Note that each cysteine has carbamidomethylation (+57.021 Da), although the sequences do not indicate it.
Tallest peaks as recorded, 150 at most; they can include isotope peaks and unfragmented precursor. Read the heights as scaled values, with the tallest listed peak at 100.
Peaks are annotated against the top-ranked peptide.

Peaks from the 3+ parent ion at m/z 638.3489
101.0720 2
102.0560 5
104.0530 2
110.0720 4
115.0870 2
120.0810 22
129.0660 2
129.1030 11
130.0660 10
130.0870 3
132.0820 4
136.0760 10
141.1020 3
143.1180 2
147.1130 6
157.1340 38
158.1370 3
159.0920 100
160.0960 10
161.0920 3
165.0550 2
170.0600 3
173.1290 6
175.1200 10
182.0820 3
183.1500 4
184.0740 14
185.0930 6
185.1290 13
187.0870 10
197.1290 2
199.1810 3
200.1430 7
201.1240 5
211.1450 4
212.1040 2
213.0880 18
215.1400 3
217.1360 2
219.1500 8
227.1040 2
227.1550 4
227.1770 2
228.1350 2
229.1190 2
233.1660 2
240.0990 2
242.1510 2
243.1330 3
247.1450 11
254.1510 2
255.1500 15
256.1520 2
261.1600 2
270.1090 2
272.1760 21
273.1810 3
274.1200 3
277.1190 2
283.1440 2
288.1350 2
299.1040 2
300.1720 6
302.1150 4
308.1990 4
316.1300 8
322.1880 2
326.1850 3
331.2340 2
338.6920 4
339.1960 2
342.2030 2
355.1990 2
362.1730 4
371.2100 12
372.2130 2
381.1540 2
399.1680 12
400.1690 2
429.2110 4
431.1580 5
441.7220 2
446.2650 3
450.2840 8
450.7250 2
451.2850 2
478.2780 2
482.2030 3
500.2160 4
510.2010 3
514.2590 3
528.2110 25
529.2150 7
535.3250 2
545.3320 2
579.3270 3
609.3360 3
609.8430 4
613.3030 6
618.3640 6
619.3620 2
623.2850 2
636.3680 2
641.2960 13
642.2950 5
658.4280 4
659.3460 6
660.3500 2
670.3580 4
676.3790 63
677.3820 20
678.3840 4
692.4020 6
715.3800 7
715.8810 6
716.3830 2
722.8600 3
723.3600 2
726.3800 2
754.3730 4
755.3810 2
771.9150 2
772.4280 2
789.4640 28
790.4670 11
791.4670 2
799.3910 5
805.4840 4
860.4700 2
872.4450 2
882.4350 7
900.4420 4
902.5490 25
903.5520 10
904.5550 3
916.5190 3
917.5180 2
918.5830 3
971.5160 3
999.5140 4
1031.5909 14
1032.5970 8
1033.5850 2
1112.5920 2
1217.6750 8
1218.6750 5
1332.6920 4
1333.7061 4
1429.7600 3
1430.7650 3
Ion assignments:
mz,ion
175.1200,y1
322.1880,y2
450.2840,y3
579.3270,y4
676.3790,y5
338.6920,y5^2
789.4640,y6
902.5490,y7
1031.5909,y8
1217.6750,y9
609.3360,y9^2
1332.6920,y10
1429.7600,y11
715.3800,y11^2
771.9150,y12^2
185.1290,b2
371.2100,b3
157.1340,a2
183.1500,int. LP-CO
185.0930,int. PD-CO
199.1810,int. II-CO
211.1450,int. LP
213.0880,int. PD
215.1400,int. EI-CO
227.1040,int. PE
227.1770,int. II
243.1330,int. EI
272.1760,int. LW-CO
274.1200,int. DW-CO
288.1350,int. WE-CO
300.1720,int. LW
302.1150,int. DW
316.1300,int. WE
355.1990,int. PEK
399.1680,int. PDW
429.2110,int. WEI
431.1580,int. DWE
528.2110,int. PDWE
641.2960,int. PDWEI
102.0560,imm(E)
120.0810,imm(F)
159.0920,imm(W)
158.1370,a2 isotope
160.0960,imm(W) isotope
273.1810,int. LW-CO isotope
339.1960,y5^2 isotope
372.2130,b3 isotope
400.1690,int. PDW isotope
451.2850,y3 isotope
529.2150,int. PDWE isotope
609.8430,y9^2 isotope
642.2950,int. PDWEI isotope
677.3820,y5 isotope
678.3840,y5 2nd isotope
715.8810,y11^2 isotope
716.3830,y11^2 2nd isotope
790.4670,y6 isotope
791.4670,y6 2nd isotope
903.5520,y7 isotope
904.5550,y7 2nd isotope
1032.5970,y8 isotope
1218.6750,y9 isotope
1333.7061,y10 isotope
1430.7650,y11 isotope
Peptide call: ALWLPDWEIIPEKFR, 99%
Theoretical neutral mass: 1912.0247 Da
Error: +0.1 ppm
Cleavages seen: 13 of 14
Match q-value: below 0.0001
Observed mass: 1912.025 Da

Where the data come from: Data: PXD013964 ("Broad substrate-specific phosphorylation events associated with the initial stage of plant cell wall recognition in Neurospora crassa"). Sampled organism(s): Neurospora crassa. Sample details: strain: FGSC 2489; genotype: wild type; medium: Vogel's salts, pre-grown on 2% sucrose; treatment: D-xylose; dose: 2 mM; time: 2 minute. The protein sample was treated with trypsin for digestion. Recorded on Q Exactive.